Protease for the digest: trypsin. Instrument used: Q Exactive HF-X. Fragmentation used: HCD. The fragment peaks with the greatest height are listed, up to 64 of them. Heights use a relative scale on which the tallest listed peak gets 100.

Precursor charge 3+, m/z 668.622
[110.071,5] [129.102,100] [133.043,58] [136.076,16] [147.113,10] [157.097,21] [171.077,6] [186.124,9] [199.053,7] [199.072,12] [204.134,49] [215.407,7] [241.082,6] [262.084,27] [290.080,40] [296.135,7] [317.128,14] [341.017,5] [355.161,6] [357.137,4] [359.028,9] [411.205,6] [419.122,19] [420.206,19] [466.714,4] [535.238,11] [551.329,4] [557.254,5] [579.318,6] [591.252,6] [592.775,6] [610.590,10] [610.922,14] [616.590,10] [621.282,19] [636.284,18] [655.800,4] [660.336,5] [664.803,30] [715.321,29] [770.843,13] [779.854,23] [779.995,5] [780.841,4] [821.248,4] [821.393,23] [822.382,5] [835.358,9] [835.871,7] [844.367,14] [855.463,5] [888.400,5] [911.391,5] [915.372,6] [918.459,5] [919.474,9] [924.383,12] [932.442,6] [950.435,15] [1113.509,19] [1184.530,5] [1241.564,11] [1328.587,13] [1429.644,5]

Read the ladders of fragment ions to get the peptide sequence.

The precursor sits at m/z 668.622 with charge 3+, so the neutral mass is 2002.844 Da.

The y series is read from the C-terminus and starts from water plus a proton (19.018):
y1 147.113: +128.095 = K
y2 204.134: +57.021 = G
y4 420.206: +216.072 = a gap, perhaps D + T, or E + S
y5 535.238: +115.032 = D
y6 636.284: +101.046 = T
y7 821.393: +185.109 = K(+57.02)
y8 950.435: +129.042 = E
y9 1113.509: +163.074 = Y
y10 1184.530: +71.021 = A
y11 1241.564: +57.034 = G
y12 1328.587: +87.023 = S
y13 1429.644: +101.057 = T
MH+ exceeds the last y ion by 574.21, corresponding to a gap of unknown composition

b-ion ladder, read starting at the N-terminus, from a single proton (1.007):
b? 157.097: +156.090 = a gap, perhaps R, or G + V
b? 317.128: +160.031 = C(+57.02)

From b 317.128, y 1429.644 and the neutral mass: 258.09 = a mass that would fit E + E

Partial sequence: [gap 156.090]C(cam)[gap 258.09]TSGAYEK(cam)TD[gap 216.072]GK.

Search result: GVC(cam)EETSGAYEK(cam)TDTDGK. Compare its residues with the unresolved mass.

- GV: calculated 156.090, observed 156.090
- EE: calculated 258.085, observed 258.09
- TD: calculated 216.075, observed 216.072
Peptide mass: 2002.843 Da (calculated).

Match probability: 90%
Marked peaks:
129.102	a2
133.043	imm C(cam)
136.076	imm Y
147.113	y1
157.097	b2
186.124	y2-H2O
204.134	y2
262.084	internal C(cam)E-CO
290.080	internal C(cam)E
317.128	b3
411.205	y7 2+
419.122	internal C(cam)EE
420.206	y4
466.714	y8-H2O 2+
535.238	y5
557.254	y9 2+
592.775	y10 2+
616.590	y16 3+
621.282	y11 2+
636.284	y6
655.800	y12-H2O 2+
664.803	y12 2+
715.321	y13 2+
770.843	y14-H2O 2+
779.854	y14 2+
821.393	y7
835.358	y15-H2O 2+
844.367	y15 2+
915.372	y16-H2O 2+
924.383	y16 2+
932.442	y8-H2O
950.435	y8
1113.509	y9
1184.530	y10
1241.564	y11
1328.587	y12
1429.644	y13